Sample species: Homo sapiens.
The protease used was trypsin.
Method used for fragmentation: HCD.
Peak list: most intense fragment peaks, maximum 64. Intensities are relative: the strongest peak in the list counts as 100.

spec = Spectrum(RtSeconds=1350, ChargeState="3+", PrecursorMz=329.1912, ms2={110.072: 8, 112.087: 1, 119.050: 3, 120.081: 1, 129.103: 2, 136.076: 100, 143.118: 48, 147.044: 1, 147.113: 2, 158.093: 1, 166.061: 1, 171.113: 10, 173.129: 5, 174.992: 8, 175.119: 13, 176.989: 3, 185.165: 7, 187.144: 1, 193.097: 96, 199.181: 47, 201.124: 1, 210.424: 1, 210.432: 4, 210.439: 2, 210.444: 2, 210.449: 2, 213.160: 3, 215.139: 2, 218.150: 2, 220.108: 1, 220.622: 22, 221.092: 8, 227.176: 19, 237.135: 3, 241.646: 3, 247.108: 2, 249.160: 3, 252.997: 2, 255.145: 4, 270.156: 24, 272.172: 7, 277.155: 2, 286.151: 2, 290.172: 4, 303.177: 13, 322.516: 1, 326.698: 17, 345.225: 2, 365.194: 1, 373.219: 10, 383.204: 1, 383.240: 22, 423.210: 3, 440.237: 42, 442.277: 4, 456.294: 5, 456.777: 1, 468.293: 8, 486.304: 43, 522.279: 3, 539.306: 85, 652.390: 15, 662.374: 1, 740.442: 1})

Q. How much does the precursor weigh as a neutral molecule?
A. 984.552 Da, the result of (m/z minus 1.00728) times 3.

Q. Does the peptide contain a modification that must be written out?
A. Nope.

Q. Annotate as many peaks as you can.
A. 110.072: imm H | 112.087: imm R-NH3 | 136.076: imm Y | 158.093: y1-NH3+ | 175.119: y1+ | 185.165: internal-IV-CO | 193.097: a2+ | 199.181: internal-LI-CO | 213.160: internal-IV | 220.622: y3++ | 221.092: b2+ | 227.176: internal-LI | 237.135: internal-VH | 249.160: internal-YL-CO | 270.156: y4++ | 277.155: internal-YL | 286.151: y2-NH3+ | 303.177: y2+ | 326.698: y5++ | 365.194: internal-VHQ | 383.240: y6++ | 423.210: y3-NH3+ | 440.237: y3+ | 522.279: y4-NH3+ | 539.306: y4+ | 652.390: y5+

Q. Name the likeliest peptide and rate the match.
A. GYLIVHQR
Confidence in the match: 99%

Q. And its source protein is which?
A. Zinc finger protein 583 (ZNF583, Q96ND8), residues 365 to 372.

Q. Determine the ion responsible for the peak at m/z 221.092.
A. The ion b2+ gives the peak at m/z 221.092; it corresponds to the first 2 residues (GY), charge 1+.